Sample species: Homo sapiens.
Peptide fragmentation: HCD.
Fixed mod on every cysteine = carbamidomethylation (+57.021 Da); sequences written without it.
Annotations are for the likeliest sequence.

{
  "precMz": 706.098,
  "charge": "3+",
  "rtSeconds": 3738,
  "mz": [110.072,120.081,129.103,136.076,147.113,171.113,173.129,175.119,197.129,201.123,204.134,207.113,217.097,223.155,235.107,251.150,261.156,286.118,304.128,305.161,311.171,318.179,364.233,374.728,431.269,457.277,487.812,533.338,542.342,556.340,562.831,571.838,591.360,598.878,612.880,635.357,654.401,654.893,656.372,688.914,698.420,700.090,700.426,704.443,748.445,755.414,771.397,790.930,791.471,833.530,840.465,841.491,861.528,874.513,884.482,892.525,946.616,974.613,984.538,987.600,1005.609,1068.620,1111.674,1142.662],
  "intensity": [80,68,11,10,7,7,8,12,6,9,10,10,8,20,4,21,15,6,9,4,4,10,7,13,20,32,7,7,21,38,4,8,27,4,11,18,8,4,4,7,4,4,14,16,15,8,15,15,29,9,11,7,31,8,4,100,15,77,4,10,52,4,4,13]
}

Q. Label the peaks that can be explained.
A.
175.12,y1 +R
591.36,y5
704.44,y6 +L
791.47,y7 +S
892.53,y8 +T
1005.61,y9 +L
1142.66,y10 +H
571.84,y10++
635.36,b5
318.18,b5++
748.45,b6 +I
374.73,b6++
861.53,b7 +L
431.27,b7++
974.61,b8 +L
487.81,b8++
1111.67,b9 +H
556.34,b9++
612.88,b10++ +L
305.16,y2-NH3
874.51,y8-H2O
987.60,y9-H2O
562.83,y10-H2O++
654.40,b11-H2O++
654.89,b11-NH3++
833.53,a7
946.62,a8
700.09,precursor-H2O+++
700.43,precursor-NH3+++
171.11,int. LG
173.13,int. SL-CO
201.12,int. SL
223.16,int. HI-CO
251.15,int. HI
364.23,int. HIL
110.07,imm H
120.08,imm F

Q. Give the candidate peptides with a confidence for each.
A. EIVRHILLHLTSLGVLFR [almost certain, 98%]